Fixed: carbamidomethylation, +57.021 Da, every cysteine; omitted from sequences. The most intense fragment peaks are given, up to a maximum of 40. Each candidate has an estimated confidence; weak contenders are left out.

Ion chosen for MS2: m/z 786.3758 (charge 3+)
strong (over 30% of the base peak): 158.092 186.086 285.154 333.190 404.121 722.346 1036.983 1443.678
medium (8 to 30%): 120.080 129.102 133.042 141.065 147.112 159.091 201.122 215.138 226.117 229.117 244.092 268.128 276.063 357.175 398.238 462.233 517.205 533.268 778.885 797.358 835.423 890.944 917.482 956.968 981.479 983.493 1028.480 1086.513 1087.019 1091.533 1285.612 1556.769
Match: NAVCDQLIGTGHSDAATIAEWK (99%)
Modified residues: only the fixed ones
Chemical formula: C100H157N29O35S
Error: -2.6 ppm
Matched intensity: 86%
Bond coverage: 12 of 21
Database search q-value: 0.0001
Source protein: Spectrin beta chain (LOC116290061, A0A6P8HCV3)
Specificity: one end was not made by the enzyme
Residues the ladder does not order: N1-A2, D5-Q6, G9-T10, G11-H12, S13-I18
Labelled peaks:
mz,ion
129.102,y1-H2O
133.042,C(cam) immonium
147.112,y1
158.092,a2
159.091,W immonium
186.086,b2
215.138,internal-TI
244.092,internal-DQ
268.128,b3-NH3
276.063,internal-CD
285.154,b3
333.190,y2
357.175,internal-DQL
404.121,internal-CDQ
462.233,y3
517.205,internal-CDQL
533.268,y4
722.346,y14^2
778.885,y15^2
835.423,y16^2
890.944,y17-NH3^2
956.968,y18^2
1028.480,y19-NH3^2
1036.983,y19^2
1086.513,y20^2
1087.019,y20^2+i
1091.533,y10
1285.612,y12
1443.678,y14
1556.769,y15

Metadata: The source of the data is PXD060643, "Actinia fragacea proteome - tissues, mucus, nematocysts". The sample analysed here came from Actinia fragacea. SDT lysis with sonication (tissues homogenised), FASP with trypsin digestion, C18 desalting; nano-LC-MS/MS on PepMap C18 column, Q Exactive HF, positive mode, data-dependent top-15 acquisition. Sample details: extract: SDT buffer protein extract, trypsin digest. Proteolysis was carried out with trypsin. Instrument used: Q Exactive HF. Fragmentation used: HCD.